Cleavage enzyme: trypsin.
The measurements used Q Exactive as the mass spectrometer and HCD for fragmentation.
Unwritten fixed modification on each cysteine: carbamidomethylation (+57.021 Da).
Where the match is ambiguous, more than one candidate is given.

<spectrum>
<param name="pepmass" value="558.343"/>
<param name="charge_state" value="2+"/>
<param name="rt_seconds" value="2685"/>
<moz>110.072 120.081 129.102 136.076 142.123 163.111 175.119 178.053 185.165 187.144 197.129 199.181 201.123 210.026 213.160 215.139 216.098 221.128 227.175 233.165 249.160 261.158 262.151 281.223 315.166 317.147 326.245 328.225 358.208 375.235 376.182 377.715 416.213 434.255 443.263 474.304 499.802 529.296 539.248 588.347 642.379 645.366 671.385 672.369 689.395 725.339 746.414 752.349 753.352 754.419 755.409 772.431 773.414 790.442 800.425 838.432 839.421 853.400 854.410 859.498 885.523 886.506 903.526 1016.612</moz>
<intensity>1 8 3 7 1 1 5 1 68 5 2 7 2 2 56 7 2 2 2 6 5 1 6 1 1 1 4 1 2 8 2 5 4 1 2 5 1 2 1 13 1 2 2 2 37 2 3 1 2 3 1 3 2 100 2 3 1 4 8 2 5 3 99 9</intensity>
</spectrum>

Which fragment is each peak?
ion	m/z
y1	175.119
y2	262.151
y3	375.235
y4	474.304
y5	588.347
y6	689.395
y7	790.442
y8	903.526
y9	1016.612
b2	213.160
b3	326.245
b6	642.379
y3-NH3	358.208
y6-H2O	671.385
y6-NH3	672.369
y7-H2O	772.431
y7-NH3	773.414
y8-H2O	885.523
y8-NH3	886.506
y8-H2O++	443.263
y9-H2O++	499.802
a2	185.165
internal IT-CO	187.144
internal IT-H2O	197.129
internal LI-CO	199.181
internal LS	201.123
internal IT	215.139
internal TN	216.098
internal LI	227.175
internal TNV	315.166
internal TTN	317.147
internal LIT	328.225
internal TTNV	416.213

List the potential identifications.
VLITTNVLSR
Reliability: 99%

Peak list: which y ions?
y1, y2, y3, y4, y5, y6, y7, y8 and y9.